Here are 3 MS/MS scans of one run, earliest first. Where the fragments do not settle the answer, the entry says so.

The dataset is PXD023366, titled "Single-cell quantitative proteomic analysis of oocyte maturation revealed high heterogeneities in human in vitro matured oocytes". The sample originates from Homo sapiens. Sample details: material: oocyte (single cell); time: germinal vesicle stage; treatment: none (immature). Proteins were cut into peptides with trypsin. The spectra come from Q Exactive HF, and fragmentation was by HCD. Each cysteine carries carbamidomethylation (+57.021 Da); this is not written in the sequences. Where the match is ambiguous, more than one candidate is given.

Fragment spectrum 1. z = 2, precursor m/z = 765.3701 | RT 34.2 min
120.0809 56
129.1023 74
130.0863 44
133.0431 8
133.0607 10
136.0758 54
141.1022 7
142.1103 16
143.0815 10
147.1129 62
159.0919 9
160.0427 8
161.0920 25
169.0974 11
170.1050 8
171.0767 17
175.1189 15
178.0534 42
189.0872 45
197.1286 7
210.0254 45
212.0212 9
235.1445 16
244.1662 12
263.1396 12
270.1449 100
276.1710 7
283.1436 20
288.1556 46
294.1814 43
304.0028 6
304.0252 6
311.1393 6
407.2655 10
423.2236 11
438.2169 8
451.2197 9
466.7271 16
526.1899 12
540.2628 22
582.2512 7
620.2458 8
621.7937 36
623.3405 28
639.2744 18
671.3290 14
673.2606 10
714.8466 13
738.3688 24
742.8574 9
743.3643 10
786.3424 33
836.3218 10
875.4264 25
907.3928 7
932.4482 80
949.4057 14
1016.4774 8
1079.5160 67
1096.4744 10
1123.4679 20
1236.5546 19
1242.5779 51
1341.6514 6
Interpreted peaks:
- y1 +K, 147.1129
- y2 +F, 294.1814
- y3 +L, 407.2655
- y5 +SE, 623.3405
- y6 +D, 738.3688
- y7 +H, 875.4264
- y7++, 438.2169
- y8 +G, 932.4482
- y8++, 466.7271
- y9 +F, 1079.5160
- y9++, 540.2628
- y10 +Y, 1242.5779
- y10++, 621.7937
- y11 +V, 1341.6514
- y11++, 671.3290
- y12++ +S, 714.8466
- b2 +TS, 189.0872
- b3 +V, 288.1556
- b4 +Y, 451.2197
- b8, 907.3928
- b10 +SE, 1123.4679
- b11 +L, 1236.5546
- y1-H2O, 129.1023
- y1-NH3, 130.0863
- y2-H2O, 276.1710
- b2-H2O, 171.0767
- b3-H2O, 270.1449
- a2, 161.0920
- a4, 423.2236
- internal VY-CO, 235.1445
- internal VY, 263.1396
- internal YF-CO, 283.1436
- internal YF, 311.1393
- imm(F), 120.0809
- imm(Y), 136.0758
Candidate: TSVYFGHDSELFK - firm, 99%
Elemental formula: C71H100N16O22; Bonds covered: 11 of 12

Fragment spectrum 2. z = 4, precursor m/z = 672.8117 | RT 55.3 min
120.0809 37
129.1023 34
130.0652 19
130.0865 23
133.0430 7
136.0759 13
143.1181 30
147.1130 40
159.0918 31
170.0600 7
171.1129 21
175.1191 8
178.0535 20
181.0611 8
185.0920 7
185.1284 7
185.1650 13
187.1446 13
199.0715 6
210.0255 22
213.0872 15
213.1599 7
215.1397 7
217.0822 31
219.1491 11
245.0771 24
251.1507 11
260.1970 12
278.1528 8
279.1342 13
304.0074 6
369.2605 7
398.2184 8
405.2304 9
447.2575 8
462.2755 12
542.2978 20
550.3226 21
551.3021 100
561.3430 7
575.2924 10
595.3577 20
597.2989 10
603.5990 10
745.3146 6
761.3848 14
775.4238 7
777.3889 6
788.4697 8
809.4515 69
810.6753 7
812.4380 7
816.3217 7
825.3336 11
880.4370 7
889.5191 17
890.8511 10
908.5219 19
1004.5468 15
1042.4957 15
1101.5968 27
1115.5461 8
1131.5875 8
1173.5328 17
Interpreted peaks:
- y1 +K, 147.1130
- y2 +L, 260.1970
- y7, 880.4370
- y12++, 745.3146
- y13++ +C, 825.3336
- y14++ +M, 890.8511
- b2 +LV, 213.1599
- b3 +R, 369.2605
- b5 +PE, 595.3577
- b7 +VD, 809.4515
- b7++, 405.2304
- b8 +V, 908.5219
- b15+++, 603.5990
- y1-H2O, 129.1023
- y1-NH3, 130.0865
- y13-H2O++, 816.3217
- a2, 185.1650
- imm(F), 120.0809
- imm(C(cam)), 133.0430
Candidate: LVRPEVDVMCTAFHDNEETFLK with a potassium ion in place of a proton (+37.956 Da) (unlocalised) - tentative, 40% or another sequence or form - tentative, 60%

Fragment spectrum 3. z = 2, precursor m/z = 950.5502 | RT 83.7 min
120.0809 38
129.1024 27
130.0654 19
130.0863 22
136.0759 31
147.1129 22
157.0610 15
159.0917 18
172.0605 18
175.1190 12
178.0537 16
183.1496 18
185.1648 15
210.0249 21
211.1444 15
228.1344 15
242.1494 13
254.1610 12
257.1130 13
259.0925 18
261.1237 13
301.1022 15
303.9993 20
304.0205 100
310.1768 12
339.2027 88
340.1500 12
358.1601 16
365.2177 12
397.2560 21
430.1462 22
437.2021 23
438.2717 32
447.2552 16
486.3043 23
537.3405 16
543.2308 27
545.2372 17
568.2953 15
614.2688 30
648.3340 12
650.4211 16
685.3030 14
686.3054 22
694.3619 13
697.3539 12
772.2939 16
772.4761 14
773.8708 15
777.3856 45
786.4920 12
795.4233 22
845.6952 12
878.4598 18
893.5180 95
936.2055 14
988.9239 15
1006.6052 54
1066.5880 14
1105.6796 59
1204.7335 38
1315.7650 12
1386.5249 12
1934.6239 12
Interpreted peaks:
- y1 +K, 147.1129
- y3 +HL, 397.2560
- y8, 893.5180
- y9 +L, 1006.6052
- y10 +V, 1105.6796
- y11 +V, 1204.7335
- b2 +[Formyl]-DI, 257.1130
- b3 +T, 358.1601
- b5 +PL, 568.2953
- b7 +QV, 795.4233
- y1-H2O, 129.1024
- y1-NH3, 130.0863
- y12-NH3, 1315.7650
- b3-H2O, 340.1500
- b4-H2O, 437.2021
- internal PLQ, 339.2027
- internal PLQV, 438.2717
- internal PLQVV, 537.3405
- internal PLQVVL, 650.4211
Candidate: [Formyl]-DITPLQVVLPNTALHLK - good, 85% or another sequence or form - speculative, 15%
Elemental formula: C87H146N22O25; Bonds covered: 9 of 16